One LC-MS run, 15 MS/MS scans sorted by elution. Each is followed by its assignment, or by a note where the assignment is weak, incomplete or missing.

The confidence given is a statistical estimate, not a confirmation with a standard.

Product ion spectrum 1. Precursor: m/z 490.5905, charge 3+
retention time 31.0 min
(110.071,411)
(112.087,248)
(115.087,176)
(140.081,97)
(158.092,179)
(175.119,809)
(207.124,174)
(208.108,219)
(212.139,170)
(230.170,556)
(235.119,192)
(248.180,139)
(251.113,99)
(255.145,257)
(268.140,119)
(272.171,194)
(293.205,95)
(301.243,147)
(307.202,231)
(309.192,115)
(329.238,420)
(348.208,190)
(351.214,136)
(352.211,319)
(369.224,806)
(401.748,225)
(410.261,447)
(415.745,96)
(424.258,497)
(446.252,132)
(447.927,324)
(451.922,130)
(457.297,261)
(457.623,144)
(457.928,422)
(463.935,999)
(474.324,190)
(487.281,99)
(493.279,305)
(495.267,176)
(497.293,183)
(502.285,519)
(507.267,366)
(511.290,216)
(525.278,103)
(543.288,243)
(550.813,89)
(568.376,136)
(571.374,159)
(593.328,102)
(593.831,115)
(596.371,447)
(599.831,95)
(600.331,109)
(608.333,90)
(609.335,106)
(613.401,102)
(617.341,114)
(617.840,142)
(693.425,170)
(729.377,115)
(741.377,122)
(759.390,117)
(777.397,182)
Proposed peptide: [+229.1629]-VQRPHSS[+79.9663]PPR
Reliability: 95%
Mass error: -0.4 ppm
Observed mass: 1468.750 Da
Marked peaks:
- y1+, 175.119
- y2+, 272.171
- y3+, 369.224
- b1+, 329.238
- b2+, 457.297
- b3+, 613.401
- b3++, 307.202
- b5++, 424.258
- y1-NH3+, 158.092
- y2-NH3+, 255.145
- y3-H2O+, 351.214
- y5-H3PO4+, 525.278
- y7-H3PO4+, 759.390
- b3-NH3+, 596.371
- b4-NH3+, 693.425
- b5-NH3++, 415.745
- b7-H3PO4++, 502.285
- b8-H3PO4++, 550.813
- a1+, 301.243
- precursor-H3PO4+++, 457.928
- internal PH-CO, 207.124
- internal PH, 235.119
- H immonium, 110.071
- R-NH3 immonium, 112.087
- intact tag, 230.170

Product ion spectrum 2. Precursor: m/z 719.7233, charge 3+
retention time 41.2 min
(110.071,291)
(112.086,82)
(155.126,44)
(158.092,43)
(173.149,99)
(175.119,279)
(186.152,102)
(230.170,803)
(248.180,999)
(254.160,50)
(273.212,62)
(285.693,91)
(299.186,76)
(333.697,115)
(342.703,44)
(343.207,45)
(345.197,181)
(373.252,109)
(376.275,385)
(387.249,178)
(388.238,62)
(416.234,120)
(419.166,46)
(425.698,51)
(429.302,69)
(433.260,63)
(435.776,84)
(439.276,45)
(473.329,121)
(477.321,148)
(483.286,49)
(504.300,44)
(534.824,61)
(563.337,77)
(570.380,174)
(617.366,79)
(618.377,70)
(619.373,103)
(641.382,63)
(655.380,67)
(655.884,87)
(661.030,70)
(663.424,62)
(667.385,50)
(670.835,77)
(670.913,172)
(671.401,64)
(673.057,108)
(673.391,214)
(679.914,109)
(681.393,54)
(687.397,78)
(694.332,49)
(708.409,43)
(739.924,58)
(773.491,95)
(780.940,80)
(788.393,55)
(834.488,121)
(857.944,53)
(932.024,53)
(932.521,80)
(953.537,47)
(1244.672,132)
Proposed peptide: [+229.1629]-DAK[+229.1629]PPTGPSPAT[+79.9663]PARR
Reliability: 75%
Next best: [+229.1629]-DAK[+229.1629]PPTGPS[+79.9663]PATPARR 20%
Localization is not certain.
Observed mass: 2156.148 Da
Marked peaks (best match):
- y1+, 175.119
- b1+, 345.197
- b2+, 416.234
- b3+, 773.491
- b3++, 387.249
- b4++, 435.776
- b6++, 534.824
- b7++, 563.337
- b9++, 655.380
- y1-NH3+, 158.092
- b12-H3PO4++, 780.940
- a2+, 388.238
- R-NH3 immonium, 112.086
- intact tag, 230.170
- b9++ 13C, 655.884

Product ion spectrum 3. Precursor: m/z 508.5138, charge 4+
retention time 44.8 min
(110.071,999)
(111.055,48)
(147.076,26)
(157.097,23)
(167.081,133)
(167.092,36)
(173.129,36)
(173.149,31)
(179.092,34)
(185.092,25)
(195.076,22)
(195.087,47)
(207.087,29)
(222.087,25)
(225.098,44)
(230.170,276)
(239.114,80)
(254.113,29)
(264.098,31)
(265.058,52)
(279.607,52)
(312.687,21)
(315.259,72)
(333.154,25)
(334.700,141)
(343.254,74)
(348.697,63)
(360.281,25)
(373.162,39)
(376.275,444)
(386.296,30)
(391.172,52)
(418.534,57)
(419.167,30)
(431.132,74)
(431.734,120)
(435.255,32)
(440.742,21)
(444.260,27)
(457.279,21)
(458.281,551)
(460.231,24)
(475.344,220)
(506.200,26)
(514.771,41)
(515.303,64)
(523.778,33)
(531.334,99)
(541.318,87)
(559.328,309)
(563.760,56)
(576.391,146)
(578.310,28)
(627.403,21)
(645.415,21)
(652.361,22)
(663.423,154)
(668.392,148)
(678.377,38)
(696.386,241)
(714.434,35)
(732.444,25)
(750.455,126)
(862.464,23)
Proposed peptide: [+229.1629]-IDTHPS[+79.9663]PSHSSTVK[+229.1629]
Reliability: 90%
Next best: [+229.1629]-IDTHPSPS[+79.9663]HSSTVK[+229.1629] 5%
Localization is not certain.
Mass error: +1.0 ppm
Observed mass: 2030.026 Da
Marked peaks (best match):
- y1+, 376.275
- y2+, 475.344
- y3+, 576.391
- y4+, 663.423
- y5+, 750.455
- y6++, 444.260
- b1+, 343.254
- b2+, 458.281
- b3+, 559.328
- b4+, 696.386
- b4++, 348.697
- y4-H2O+, 645.415
- y5-H2O+, 732.444
- y6-H2O++, 435.255
- b3-H2O+, 541.318
- b4-H2O+, 678.377
- b6-H3PO4+, 862.464
- b6-H3PO4++, 431.734
- b8-H3PO4++, 523.778
- b8-H2O++, 563.760
- a1+, 315.259
- a3+, 531.334
- a4+, 668.392
- internal PS-CO, 157.097
- internal PS-H2O, 167.081
- internal PS, 185.092
- internal SH-H2O, 207.087
- internal SH, 225.098
- internal TH, 239.114
- internal PS[+79.9663], 265.058
- H immonium, 110.071
- intact tag, 230.170

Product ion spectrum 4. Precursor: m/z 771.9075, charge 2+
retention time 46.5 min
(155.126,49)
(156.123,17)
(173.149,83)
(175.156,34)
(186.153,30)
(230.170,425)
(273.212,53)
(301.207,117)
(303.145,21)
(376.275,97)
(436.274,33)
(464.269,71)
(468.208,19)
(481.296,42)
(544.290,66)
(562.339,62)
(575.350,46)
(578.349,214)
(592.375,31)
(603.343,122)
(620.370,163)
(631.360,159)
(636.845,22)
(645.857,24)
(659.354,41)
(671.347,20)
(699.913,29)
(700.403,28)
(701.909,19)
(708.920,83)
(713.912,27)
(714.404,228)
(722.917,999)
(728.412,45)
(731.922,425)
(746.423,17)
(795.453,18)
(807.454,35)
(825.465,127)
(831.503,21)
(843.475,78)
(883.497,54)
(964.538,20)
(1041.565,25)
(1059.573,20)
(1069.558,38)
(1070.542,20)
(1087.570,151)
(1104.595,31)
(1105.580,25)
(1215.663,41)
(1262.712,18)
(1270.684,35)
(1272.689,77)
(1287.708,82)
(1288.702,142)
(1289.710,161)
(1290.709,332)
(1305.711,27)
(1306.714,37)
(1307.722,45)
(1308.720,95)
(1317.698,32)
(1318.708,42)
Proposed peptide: [+229.1629]-AYRPPS[+79.9663]GEK[+229.1629]
Reliability: 99%
Mass error: -0.3 ppm
Observed mass: 1541.800 Da
Marked peaks:
- y1+, 376.275
- y3+, 562.339
- b1+, 301.207
- b2+, 464.269
- b3+, 620.370
- y4-H3PO4+, 631.360
- y5-H3PO4+, 728.412
- y6-H3PO4+, 825.465
- b3-NH3+, 603.343
- b4-NH3+, 700.403
- b6-H3PO4+, 883.497
- b8-H3PO4+, 1069.558
- a1+, 273.212
- a2+, 436.274
- a3+, 592.375
- precursor-H3PO4++, 722.917
- intact tag, 230.170

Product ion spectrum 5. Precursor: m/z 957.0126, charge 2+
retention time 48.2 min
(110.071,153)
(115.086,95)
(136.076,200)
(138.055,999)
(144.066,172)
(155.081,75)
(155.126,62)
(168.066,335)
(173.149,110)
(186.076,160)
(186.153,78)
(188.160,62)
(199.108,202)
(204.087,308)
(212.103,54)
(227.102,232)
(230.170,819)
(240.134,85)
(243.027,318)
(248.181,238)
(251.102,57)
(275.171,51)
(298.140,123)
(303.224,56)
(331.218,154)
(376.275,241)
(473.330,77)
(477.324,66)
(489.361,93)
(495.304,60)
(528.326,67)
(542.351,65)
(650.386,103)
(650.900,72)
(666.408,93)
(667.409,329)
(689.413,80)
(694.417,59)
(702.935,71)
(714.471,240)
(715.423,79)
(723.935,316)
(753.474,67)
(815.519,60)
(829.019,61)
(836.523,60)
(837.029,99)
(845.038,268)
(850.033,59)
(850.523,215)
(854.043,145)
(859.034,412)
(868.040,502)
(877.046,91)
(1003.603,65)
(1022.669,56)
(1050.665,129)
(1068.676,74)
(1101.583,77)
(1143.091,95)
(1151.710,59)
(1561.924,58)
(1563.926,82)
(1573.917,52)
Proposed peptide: [+229.1629]-T[+79.9663]PRT[+79.9663]PRTPQLK[+229.1629]
Reliability: 75%
Next best: [+229.1629]-T[+79.9663]PRTPRT[+79.9663]PQLK[+229.1629] 10%
Localization is not certain.
Observed mass: 1912.011 Da
Marked peaks (best match):
- y1+, 376.275
- y2+, 489.361
- y4+, 714.471
- y5+, 815.519
- y7+, 1068.676
- y7-H2O+, 1050.665
- y8-H3PO4+, 1151.710
- y10-H3PO4++, 702.935
- b7-H3PO4+, 1101.583
- intact tag, 230.170

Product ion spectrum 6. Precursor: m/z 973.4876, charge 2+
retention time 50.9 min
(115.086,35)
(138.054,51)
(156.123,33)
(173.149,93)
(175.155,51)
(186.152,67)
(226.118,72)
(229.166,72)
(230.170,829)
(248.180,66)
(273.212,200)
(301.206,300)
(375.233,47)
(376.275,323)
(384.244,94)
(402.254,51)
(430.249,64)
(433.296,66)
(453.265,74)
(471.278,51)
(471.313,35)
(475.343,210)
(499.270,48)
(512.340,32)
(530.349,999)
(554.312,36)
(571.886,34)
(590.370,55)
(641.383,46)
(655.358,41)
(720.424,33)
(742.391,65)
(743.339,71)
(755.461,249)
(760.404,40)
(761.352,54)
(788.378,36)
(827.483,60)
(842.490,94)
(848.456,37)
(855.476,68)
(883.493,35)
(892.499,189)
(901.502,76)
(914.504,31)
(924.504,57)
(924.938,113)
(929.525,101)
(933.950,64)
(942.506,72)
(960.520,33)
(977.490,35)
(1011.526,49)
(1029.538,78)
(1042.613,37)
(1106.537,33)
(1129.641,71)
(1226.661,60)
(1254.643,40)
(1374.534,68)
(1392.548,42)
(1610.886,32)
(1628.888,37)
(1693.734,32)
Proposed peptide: [+229.1629]-AM[+15.9949]S[+79.9663]TTSISSPQPGK[+229.1629]
Reliability: 40%
Next best: [+229.1629]-AM[+15.9949]ST[+79.9663]TSISSPQPGK[+229.1629] 30%; [+229.1629]-AM[+15.9949]STT[+79.9663]SISSPQPGK[+229.1629] 25%
Localization is not certain.
Observed mass: 1944.961 Da
Marked peaks (best match):
- y1+, 376.275
- y2+, 433.296
- y3+, 530.349
- y5+, 755.461
- y6+, 842.490
- y7+, 929.525
- y8+, 1042.613
- y9+, 1129.641
- b1+, 301.206
- y3-H2O+, 512.340
- y4-NH3+, 641.383
- b2-CH4SO+, 384.244
- a1+, 273.212
- precursor-H3PO4++, 924.504
- intact tag, 230.170

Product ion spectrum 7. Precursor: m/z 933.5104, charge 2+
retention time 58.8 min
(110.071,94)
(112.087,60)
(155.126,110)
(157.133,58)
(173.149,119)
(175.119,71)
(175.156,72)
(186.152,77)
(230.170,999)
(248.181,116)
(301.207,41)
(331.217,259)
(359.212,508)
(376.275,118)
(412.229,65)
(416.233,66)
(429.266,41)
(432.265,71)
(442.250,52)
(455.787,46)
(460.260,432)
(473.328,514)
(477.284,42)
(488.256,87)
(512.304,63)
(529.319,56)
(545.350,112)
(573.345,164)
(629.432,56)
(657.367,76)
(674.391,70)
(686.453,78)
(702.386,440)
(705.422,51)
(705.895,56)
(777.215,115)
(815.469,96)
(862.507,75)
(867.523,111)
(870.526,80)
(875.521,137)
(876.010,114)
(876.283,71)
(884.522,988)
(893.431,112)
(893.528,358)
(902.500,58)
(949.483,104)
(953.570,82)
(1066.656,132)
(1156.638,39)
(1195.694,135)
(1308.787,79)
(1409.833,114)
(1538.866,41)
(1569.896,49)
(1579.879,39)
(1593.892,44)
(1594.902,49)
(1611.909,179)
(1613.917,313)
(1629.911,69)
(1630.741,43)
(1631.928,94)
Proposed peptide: [+229.1629]-ETIELSPT[+79.9663]GRPK[+229.1629]
Reliability: 65%
Next best: [+229.1629]-ETIELS[+79.9663]PTGRPK[+229.1629] 35%
Localization is not certain.
Observed mass: 1865.006 Da
Marked peaks (best match):
- y1+, 376.275
- y2+, 473.328
- y3+, 629.432
- y4+, 686.453
- b1+, 359.212
- b2+, 460.260
- b3+, 573.345
- b4+, 702.386
- b5+, 815.469
- b6+, 902.500
- y7-H3PO4+, 953.570
- y7-H3PO4++, 477.284
- y8-H3PO4+, 1066.656
- y9-H3PO4+, 1195.694
- y10-H3PO4+, 1308.787
- y11-H3PO4+, 1409.833
- y11-H3PO4++, 705.422
- b2-H2O+, 442.250
- a1+, 331.217
- a2+, 432.265
- a3+, 545.350
- a4+, 674.391
- precursor-H3PO4++, 884.522
- R-NH3 immonium, 112.087
- intact tag, 230.170

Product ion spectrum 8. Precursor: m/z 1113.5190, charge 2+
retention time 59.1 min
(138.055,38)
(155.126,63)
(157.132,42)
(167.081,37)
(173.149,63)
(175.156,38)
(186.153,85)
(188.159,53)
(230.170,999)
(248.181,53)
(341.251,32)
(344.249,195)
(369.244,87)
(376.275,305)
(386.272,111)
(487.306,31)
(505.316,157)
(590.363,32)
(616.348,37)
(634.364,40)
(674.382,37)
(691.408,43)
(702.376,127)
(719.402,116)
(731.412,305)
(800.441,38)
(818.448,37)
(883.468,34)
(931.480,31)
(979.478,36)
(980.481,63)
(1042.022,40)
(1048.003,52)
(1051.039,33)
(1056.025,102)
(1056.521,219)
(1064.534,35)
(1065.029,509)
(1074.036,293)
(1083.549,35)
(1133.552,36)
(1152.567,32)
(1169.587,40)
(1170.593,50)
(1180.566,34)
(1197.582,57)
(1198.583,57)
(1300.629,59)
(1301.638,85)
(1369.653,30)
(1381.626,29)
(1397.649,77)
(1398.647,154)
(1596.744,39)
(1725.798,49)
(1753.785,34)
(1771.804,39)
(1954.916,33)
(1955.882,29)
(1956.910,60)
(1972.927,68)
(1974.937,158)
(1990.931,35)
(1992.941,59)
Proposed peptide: [+229.1629]-RFGEYNSNMS[+79.9663]PEEK[+229.1629]
Reliability: 99%
Mass error: +0.2 ppm
Observed mass: 2225.023 Da
Marked peaks:
- y1+, 376.275
- y2+, 505.316
- y3+, 634.364
- y4+, 731.412
- b1+, 386.272
- b3+, 590.363
- b4+, 719.402
- b7+, 1083.549
- b8+, 1197.582
- y2-H2O+, 487.306
- y3-H2O+, 616.348
- y5-H3PO4+, 800.441
- y6-H3PO4+, 931.480
- b4-NH3+, 702.376
- b6-NH3+, 979.478
- b8-NH3+, 1180.566
- b10-H3PO4+, 1397.649
- a4+, 691.408
- a8+, 1169.587
- precursor-H3PO4++, 1064.534
- intact tag, 230.170
- a8+ 13C, 1170.593
- b8+ 13C, 1198.583

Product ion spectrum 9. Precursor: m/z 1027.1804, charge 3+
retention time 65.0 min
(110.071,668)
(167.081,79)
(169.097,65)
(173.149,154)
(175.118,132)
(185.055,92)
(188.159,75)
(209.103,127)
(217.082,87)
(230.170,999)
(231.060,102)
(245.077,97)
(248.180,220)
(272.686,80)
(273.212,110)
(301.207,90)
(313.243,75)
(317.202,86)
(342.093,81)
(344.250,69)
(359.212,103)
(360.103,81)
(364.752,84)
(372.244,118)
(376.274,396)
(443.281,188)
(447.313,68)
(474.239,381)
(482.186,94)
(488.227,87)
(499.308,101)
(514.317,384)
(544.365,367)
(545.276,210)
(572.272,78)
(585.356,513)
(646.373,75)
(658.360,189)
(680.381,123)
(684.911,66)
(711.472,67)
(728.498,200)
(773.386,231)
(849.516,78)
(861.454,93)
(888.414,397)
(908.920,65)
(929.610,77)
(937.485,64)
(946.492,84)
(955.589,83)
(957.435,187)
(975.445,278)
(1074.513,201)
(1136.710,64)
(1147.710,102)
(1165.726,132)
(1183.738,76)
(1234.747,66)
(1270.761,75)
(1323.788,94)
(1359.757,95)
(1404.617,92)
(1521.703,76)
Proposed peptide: [+229.1629]-EDALDDSVSSSSVHASPLASS[+79.9663]PVRK[+229.1629]
Reliability: 65%
Next best: [+229.1629]-EDALDDSVSSSSVHAS[+79.9663]PLASSPVRK[+229.1629] 15%; [+229.1629]-EDALDDSVSSSSVHASPLAS[+79.9663]SPVRK[+229.1629] 10%
Localization is not certain.
Observed mass: 3078.519 Da
Marked peaks (best match):
- y1+, 376.274
- y4+, 728.498
- y4++, 364.752
- b1+, 359.212
- b2+, 474.239
- b3+, 545.276
- b4+, 658.360
- b5+, 773.386
- b6+, 888.414
- b7+, 975.445
- b8+, 1074.513
- b13+, 1521.703
- b16++, 908.920
- y4-NH3+, 711.472
- y7-H3PO4+, 955.589
- y9-H3PO4+, 1165.726
- y11-H3PO4+, 1323.788
- b12-H2O+, 1404.617
- internal HA, 209.103
- internal DD, 231.060
- H immonium, 110.071
- intact tag, 230.170

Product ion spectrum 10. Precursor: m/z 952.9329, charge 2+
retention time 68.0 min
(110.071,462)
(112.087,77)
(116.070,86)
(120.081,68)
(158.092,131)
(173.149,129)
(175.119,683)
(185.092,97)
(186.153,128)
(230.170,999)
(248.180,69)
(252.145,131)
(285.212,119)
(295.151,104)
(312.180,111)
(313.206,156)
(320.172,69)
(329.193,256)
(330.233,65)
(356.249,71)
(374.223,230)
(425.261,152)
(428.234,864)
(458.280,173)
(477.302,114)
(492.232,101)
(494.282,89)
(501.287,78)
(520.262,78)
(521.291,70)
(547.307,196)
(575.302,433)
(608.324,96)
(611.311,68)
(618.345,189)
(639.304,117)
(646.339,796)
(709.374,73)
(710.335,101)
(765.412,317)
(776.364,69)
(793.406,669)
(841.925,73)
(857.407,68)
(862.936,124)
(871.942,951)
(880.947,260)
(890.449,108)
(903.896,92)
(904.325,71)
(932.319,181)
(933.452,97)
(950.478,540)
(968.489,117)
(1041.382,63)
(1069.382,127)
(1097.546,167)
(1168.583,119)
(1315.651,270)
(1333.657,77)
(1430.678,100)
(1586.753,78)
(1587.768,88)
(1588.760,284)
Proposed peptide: [+229.1629]-M[+15.9949]DFAFPGSTNS[+79.9663]LHR
Reliability: 98%
Mass error: +1.1 ppm
Observed mass: 1903.851 Da
Marked peaks:
- y1+, 175.119
- y2+, 312.180
- y3+, 425.261
- b2+, 492.232
- b3+, 639.304
- b4+, 710.335
- b5+, 857.407
- y1-NH3+, 158.092
- y2-NH3+, 295.151
- y4-H3PO4+, 494.282
- y5-H3PO4+, 608.324
- y6-H3PO4+, 709.374
- y9-H3PO4+, 950.478
- y10-H3PO4+, 1097.546
- y11-H3PO4+, 1168.583
- y12-H3PO4+, 1315.651
- y13-H3PO4+, 1430.678
- b2-CH4SO+, 428.234
- b3-CH4SO+, 575.302
- b4-CH4SO+, 646.339
- b5-CH4SO+, 793.406
- a3+, 611.311
- H immonium, 110.071
- R-NH3 immonium, 112.087
- F immonium, 120.081
- intact tag, 230.170

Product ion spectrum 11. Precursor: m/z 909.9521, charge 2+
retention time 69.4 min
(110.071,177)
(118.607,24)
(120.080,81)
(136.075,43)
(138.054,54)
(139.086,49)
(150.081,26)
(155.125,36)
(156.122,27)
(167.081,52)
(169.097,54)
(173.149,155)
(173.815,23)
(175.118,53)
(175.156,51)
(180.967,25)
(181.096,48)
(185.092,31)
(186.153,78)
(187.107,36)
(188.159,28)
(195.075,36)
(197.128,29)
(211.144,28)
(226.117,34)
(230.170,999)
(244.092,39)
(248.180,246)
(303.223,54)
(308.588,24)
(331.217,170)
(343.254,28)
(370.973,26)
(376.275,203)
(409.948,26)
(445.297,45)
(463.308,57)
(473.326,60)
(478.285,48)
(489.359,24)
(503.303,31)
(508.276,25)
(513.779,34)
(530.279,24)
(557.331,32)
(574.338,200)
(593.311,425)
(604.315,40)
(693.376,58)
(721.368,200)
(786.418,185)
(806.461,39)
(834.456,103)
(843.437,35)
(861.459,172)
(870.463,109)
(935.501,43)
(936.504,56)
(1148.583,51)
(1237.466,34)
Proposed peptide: [+229.1629]-TFDQLTPDES[+79.9663]K[+229.1629]
Reliability: 98%
Mass error: +2.3 ppm
Observed mass: 1817.890 Da
Marked peaks:
- y1+, 376.275
- b1+, 331.217
- b2+, 478.285
- b3+, 593.311
- b4+, 721.368
- b5+, 834.456
- b6+, 935.501
- y2-H3PO4+, 445.297
- y3-H3PO4+, 574.338
- y5-H3PO4+, 786.418
- a1+, 303.223
- a4+, 693.376
- a5+, 806.461
- F immonium, 120.080
- intact tag, 230.170

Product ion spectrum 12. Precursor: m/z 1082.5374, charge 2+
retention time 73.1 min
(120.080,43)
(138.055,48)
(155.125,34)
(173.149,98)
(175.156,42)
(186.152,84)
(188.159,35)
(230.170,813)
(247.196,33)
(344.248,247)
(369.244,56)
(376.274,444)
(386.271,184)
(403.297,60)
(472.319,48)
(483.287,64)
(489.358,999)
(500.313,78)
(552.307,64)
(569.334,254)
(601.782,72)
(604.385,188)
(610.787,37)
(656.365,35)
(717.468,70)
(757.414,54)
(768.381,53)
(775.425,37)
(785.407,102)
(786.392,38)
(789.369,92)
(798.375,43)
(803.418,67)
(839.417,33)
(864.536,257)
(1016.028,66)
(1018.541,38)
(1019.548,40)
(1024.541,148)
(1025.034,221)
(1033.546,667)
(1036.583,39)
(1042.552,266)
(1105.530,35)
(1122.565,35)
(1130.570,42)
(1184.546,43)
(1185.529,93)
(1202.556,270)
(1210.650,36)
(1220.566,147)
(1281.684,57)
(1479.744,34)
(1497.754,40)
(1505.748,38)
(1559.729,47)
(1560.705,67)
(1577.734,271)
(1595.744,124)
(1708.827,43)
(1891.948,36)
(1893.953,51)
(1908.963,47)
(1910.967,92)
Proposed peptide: [+229.1629]-RNS[+79.9663]SEASSGDFLDLK[+229.1629]
Reliability: 99%
Mass error: -0.6 ppm
Observed mass: 2163.060 Da
Marked peaks:
- y1+, 376.274
- y2+, 489.358
- y3+, 604.385
- y4+, 717.468
- y5+, 864.536
- y7+, 1036.583
- y9+, 1210.650
- y10+, 1281.684
- y12+, 1497.754
- b1+, 386.271
- b2+, 500.313
- y7-NH3+, 1019.548
- y12-H2O+, 1479.744
- b2-NH3+, 483.287
- b3-H3PO4+, 569.334
- b4-H3PO4+, 656.365
- b5-H3PO4+, 785.407
- b10-H3PO4+, 1202.556
- b10-H3PO4++, 601.782
- b13-H3PO4+, 1577.734
- b13-H3PO4++, 789.369
- a2+, 472.319
- precursor-H3PO4++, 1033.546
- F immonium, 120.080
- intact tag, 230.170

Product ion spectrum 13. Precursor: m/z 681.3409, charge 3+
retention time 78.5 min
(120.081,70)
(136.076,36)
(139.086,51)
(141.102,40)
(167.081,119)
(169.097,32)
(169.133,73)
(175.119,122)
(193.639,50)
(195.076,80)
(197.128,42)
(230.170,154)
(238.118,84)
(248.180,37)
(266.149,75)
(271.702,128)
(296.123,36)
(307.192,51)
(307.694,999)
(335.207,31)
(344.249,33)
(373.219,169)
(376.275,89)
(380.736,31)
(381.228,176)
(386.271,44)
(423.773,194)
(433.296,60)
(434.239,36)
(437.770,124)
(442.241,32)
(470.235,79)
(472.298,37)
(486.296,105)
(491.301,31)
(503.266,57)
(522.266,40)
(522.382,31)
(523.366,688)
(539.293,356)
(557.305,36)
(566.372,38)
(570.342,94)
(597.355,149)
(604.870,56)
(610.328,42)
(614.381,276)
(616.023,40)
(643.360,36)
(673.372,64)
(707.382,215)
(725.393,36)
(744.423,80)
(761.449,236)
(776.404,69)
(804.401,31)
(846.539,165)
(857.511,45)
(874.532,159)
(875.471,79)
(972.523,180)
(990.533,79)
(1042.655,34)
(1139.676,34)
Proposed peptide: [+229.1629]-RIDFIPVS[+79.9663]PAPS[+79.9663]PTR
Reliability: 98%
Mass error: +0.3 ppm
Observed mass: 2041.001 Da
Marked peaks:
- y1+, 175.119
- y3+, 373.219
- b1+, 386.271
- b1++, 193.639
- b3+, 614.381
- b3++, 307.694
- b4+, 761.449
- b4++, 381.228
- b5+, 874.532
- b5++, 437.770
- b6++, 486.296
- y4-H3PO4+, 442.241
- y5-H3PO4+, 539.293
- y6-H3PO4+, 610.328
- y7-H3PO4+, 707.382
- b3-NH3+, 597.355
- b4-NH3+, 744.423
- b5-NH3+, 857.511
- b8-H3PO4+, 1139.676
- b8-H3PO4++, 570.342
- a5+, 846.539
- internal PA-CO, 141.102
- internal PA, 169.097
- internal PV-CO, 169.133
- internal PV, 197.128
- internal PAP, 266.149
- F immonium, 120.081
- intact tag, 230.170

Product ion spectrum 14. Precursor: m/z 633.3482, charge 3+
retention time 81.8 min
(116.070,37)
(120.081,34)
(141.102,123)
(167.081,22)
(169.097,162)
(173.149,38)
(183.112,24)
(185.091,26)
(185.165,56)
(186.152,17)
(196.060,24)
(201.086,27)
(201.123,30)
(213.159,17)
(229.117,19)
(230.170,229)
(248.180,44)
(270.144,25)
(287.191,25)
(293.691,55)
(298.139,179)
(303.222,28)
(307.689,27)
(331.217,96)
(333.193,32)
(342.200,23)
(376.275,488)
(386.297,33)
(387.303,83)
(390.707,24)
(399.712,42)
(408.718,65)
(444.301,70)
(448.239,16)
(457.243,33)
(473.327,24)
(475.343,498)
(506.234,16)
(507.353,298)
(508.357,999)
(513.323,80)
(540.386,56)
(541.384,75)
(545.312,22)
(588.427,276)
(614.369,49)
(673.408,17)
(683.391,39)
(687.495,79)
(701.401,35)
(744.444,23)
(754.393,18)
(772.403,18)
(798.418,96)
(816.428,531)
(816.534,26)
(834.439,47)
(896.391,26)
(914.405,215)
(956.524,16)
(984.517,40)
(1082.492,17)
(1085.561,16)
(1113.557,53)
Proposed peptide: [+229.1629]-TIS[+79.9663]TSDPAEVLVK[+229.1629]
Reliability: 85%
Next best: [+229.1629]-TIST[+79.9663]SDPAEVLVK[+229.1629] 15%
Localization is not certain.
Mass error: +0.7 ppm
Observed mass: 1897.023 Da
Marked peaks (best match):
- y1+, 376.275
- y2+, 475.343
- y3+, 588.427
- y4+, 687.495
- y5+, 816.534
- b1+, 331.217
- b2+, 444.301
- b6+, 914.405
- b8+, 1082.492
- b3-H3PO4+, 513.323
- b4-H3PO4+, 614.369
- b5-H3PO4+, 701.401
- b6-H3PO4+, 816.428
- b6-H2O+, 896.391
- b8-H3PO4+, 984.517
- b9-H3PO4+, 1113.557
- a1+, 303.222
- internal PA-CO, 141.102
- internal PA, 169.097
- internal VL-CO, 185.165
- internal AE, 201.086
- internal EV-CO, 201.123
- internal VL, 213.159
- internal EV, 229.117
- internal PAE, 298.139
- internal EVL, 342.200
- intact tag, 230.170

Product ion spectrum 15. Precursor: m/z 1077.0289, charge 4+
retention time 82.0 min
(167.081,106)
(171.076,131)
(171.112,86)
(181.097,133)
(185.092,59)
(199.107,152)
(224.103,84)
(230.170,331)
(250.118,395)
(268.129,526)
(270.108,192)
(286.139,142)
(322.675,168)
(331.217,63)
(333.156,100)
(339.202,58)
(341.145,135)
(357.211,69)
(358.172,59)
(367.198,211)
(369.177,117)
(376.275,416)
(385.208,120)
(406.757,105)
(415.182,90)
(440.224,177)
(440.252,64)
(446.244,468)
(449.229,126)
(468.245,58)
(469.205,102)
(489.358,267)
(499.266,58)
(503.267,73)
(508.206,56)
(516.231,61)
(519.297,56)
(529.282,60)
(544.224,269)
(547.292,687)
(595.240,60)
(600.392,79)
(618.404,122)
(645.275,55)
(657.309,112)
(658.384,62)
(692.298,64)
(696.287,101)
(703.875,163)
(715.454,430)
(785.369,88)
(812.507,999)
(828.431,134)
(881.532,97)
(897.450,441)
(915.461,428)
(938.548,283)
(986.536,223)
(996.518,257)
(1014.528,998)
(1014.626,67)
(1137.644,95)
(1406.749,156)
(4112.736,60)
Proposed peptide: [+229.1629]-TDTPPSSVPTSVISTPSTEEIQSETPGDAQGS[+79.9663]PPELK[+229.1629]
Reliability: 90%
Mass error: -0.3 ppm
Observed mass: 4304.086 Da
Marked peaks:
- y1+, 376.275
- y2+, 489.358
- y3+, 618.404
- y4+, 715.454
- y5+, 812.507
- y5++, 406.757
- b1+, 331.217
- b2+, 446.244
- b3+, 547.292
- b6+, 828.431
- b7+, 915.461
- b8+, 1014.528
- y3-H2O+, 600.392
- y6-H3PO4+, 881.532
- y7-H3PO4+, 938.548
- y9-H3PO4+, 1137.644
- y12-H3PO4+, 1406.749
- y12-H3PO4++, 703.875
- b3-H2O+, 529.282
- b7-H2O+, 897.450
- b8-H2O+, 996.518
- a3+, 519.297
- a8+, 986.536
- internal PS-H2O, 167.081
- internal TP-CO, 171.112
- internal TP-H2O, 181.097
- internal PS, 185.092
- internal TP, 199.107
- internal PTS-H2O, 268.129
- internal PGD, 270.108
- internal PTS, 286.139
- internal PGDA, 341.145
- internal PPSS, 369.177
- internal SVPT, 385.208
- internal PSTE, 415.182
- internal PPSSV, 468.245
- internal PGDAQ, 469.205
- internal PSTEE, 544.224
- internal PSTEEI, 657.309
- intact tag, 230.170

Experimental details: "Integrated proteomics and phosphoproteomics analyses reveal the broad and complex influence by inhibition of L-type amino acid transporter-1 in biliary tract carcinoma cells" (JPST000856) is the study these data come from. Organism of origin: Homo sapiens. The digesting enzyme was trypsin. Mass spectrometer used: Q Exactive.